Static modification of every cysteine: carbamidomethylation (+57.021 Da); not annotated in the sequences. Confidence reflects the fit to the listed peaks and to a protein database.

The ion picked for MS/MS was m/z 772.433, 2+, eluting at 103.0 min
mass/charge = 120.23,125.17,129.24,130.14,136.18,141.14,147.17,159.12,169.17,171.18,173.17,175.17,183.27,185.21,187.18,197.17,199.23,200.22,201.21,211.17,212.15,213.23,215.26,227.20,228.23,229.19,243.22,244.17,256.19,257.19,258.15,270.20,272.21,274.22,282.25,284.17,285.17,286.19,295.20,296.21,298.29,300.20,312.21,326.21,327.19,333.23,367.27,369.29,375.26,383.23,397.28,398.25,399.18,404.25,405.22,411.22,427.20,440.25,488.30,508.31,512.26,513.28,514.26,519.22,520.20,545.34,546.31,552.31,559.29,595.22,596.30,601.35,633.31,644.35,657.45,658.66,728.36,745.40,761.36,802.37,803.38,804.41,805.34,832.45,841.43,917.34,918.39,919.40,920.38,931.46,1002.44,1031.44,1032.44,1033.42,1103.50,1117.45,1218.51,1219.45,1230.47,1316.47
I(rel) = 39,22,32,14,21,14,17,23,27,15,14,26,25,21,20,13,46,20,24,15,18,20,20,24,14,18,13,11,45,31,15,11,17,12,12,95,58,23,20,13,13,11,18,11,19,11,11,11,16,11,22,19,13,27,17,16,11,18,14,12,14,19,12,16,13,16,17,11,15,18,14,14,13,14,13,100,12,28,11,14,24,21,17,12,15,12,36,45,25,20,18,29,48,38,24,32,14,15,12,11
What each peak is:
175.17,y1 +R
272.21,y2 +P
513.28,y4 +LK
657.45,y6 +GS
917.34,y8 +LF
1032.44,y9 +D
658.66,y12²⁺ +VAN
327.19,b3 +VQV
512.26,b5 +AN
1031.44,b10
383.23,y3-NH3
211.17,b2-NH3
120.23,immonium F
1033.42,y9 isotope
Best hit: VQVANDLFGSLKPR
Match confidence: 0.99
Modified residues: none
Monoisotopic mass: 1542.8518 Da
Share of listed intensity explained: 19%
Neutral mass: 1542.851 Da
Order not fixed by the main ion series: V1-Q2, A4-N5, L7-F8, G9-S10, L11-K12

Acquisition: The sample was digested using trypsin. These spectra were measured on Orbitrap Fusion Lumos. Fragment m/z values are accurate only to about 0.5.